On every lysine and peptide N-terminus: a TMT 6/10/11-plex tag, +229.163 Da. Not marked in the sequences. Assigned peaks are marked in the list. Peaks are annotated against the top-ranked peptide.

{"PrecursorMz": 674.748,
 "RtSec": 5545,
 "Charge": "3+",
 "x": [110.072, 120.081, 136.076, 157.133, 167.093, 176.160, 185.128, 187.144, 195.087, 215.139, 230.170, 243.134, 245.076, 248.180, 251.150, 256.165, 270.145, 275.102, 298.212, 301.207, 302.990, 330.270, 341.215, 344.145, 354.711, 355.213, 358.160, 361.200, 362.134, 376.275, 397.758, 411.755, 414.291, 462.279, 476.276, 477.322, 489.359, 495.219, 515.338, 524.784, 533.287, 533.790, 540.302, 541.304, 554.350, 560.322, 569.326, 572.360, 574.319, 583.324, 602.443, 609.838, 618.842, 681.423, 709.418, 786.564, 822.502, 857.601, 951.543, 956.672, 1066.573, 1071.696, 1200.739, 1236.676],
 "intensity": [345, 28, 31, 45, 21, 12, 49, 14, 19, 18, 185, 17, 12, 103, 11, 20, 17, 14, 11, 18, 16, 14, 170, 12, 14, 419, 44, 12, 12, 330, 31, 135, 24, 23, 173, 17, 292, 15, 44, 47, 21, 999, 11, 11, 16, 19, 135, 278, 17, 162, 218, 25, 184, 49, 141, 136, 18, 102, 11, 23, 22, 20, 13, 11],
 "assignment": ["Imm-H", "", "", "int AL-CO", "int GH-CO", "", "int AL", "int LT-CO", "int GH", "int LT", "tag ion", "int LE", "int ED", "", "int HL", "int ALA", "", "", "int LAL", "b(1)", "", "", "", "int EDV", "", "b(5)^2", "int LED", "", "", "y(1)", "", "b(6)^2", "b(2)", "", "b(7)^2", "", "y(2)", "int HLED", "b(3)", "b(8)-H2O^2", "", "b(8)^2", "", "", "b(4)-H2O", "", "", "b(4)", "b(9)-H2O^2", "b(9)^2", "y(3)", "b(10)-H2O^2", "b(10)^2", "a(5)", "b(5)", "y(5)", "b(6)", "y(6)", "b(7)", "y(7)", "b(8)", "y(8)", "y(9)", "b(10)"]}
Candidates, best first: {"ALTGHLEDVALALLK": "high, 99%"}
Molecular formula: C87[13C]8H162N20[15N]2O25 | Monoisotopic mass: 2021.2291 Da | Intensity explained: 87% | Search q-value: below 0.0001 | Observed mass: 2021.222 Da | Residues the ladder does not order: L11-A12

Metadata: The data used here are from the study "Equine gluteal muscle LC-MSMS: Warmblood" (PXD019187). Sample species: Equus caballus. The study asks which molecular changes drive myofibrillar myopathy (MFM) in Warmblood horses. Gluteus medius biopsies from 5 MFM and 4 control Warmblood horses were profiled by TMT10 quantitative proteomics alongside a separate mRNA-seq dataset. Sample details: strain: Warmblood; material: gluteus medius muscle; mixed groups: myofibrillar myopathy and control horses in one TMT10 set; extract: RIPA buffer protein extract, tryptic peptides. The sample was digested using trypsin. Instrument | Q Exactive HF.